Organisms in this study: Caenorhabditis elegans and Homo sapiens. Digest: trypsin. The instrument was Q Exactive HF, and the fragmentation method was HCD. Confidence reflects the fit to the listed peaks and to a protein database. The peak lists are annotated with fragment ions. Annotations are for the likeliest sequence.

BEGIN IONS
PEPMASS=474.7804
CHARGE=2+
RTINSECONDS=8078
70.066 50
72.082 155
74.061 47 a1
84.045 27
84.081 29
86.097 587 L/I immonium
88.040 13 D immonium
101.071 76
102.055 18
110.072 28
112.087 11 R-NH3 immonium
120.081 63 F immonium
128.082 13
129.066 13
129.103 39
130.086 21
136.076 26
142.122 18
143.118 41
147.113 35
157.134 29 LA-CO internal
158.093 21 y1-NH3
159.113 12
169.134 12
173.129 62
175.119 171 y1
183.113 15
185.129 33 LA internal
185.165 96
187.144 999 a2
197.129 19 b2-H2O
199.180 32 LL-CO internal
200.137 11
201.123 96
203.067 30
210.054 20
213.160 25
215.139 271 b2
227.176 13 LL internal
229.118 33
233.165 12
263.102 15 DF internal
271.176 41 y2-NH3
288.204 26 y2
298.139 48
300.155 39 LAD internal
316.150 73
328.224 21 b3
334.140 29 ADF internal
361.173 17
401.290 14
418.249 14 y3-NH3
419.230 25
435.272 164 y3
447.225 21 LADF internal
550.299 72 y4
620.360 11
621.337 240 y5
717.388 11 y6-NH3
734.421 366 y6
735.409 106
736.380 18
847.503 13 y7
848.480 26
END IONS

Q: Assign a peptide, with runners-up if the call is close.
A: TLLADFIR (99%)

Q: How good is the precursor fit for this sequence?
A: From the calculated m/z, 474.7793, an error of +2.3 ppm follows.

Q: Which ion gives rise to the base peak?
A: The ion a2 accounts for m/z 187.144: the first 2 residues (TL), charge 1+, minus CO.

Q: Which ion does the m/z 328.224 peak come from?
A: The signal at m/z 328.224 corresponds to b3, namely the first 3 residues (TLL), charge 1+.

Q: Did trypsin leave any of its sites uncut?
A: No, none.